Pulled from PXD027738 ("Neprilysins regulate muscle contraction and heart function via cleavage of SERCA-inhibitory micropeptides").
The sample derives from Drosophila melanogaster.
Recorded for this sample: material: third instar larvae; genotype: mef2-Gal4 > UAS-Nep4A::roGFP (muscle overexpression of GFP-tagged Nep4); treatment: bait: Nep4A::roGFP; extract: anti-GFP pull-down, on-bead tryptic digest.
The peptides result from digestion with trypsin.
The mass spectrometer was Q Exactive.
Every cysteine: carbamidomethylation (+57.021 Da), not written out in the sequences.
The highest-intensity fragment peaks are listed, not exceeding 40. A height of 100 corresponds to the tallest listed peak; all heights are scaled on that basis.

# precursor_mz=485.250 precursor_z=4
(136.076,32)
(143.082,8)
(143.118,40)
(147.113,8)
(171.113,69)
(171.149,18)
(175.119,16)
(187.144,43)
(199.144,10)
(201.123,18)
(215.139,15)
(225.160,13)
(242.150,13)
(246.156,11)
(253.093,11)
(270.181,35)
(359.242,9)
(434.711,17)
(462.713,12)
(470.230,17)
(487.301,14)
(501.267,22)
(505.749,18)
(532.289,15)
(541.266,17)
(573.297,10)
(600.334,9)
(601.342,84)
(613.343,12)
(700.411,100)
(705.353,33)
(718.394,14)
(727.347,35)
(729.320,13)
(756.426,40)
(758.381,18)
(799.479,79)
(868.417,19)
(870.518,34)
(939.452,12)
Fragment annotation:
175.119,y1
246.156,y2
705.353,y6
868.417,y7
434.711,y7++
939.452,y8
470.230,y8++
505.749,y9++
541.266,y10++
532.289,b5
758.381,b7
242.150,int. VAA
136.076,immonium Y
Rank 1: AGQKFPEVAAAYSEDKAR
Assignment confidence: 0.99
Modifications: none
Calculated mass: 1936.9643 Da
Share of listed intensity explained: 24%
Species: Drosophila melanogaster
Neutral mass: 1936.971 Da
Order taken from the database: A1-F5, P6-E7, S13-K16